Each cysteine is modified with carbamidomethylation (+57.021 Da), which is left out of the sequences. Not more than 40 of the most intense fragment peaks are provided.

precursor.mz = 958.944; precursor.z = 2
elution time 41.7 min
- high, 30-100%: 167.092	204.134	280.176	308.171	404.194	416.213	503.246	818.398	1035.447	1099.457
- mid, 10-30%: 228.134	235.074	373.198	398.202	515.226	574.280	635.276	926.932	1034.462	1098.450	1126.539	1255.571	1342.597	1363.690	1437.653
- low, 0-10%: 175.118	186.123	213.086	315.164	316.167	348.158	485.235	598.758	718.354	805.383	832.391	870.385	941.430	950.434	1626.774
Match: VQSM[Oxidation]LSEFFNGKEPCK
Chance of being right: 99%
PTMs: oxidation on M4
Elemental formula: C83H129N21O27S2
Theoretical neutral mass: 1915.8808 Da
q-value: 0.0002
Species: Phaeodactylum tricornutum
Observed mass: 1915.873 Da
Fragment assignments: y3 = 404.194; b2 = 228.134; b4-CH4SO = 398.202; y12-H2O = 1437.653; y11 = 1342.597; y4-H2O = 515.226; y9 = 1126.539; y10 = 1255.571; y6 = 718.354; y7 = 832.391; precursor-NH3^2 = 950.434; b3 = 315.164

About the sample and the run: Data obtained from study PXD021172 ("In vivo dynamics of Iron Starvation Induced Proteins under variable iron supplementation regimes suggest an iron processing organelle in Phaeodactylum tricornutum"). Sample origin: Phaeodactylum tricornutum. The sample: material: cells. Protein cleavage by trypsin. Instrument | Q Exactive Plus.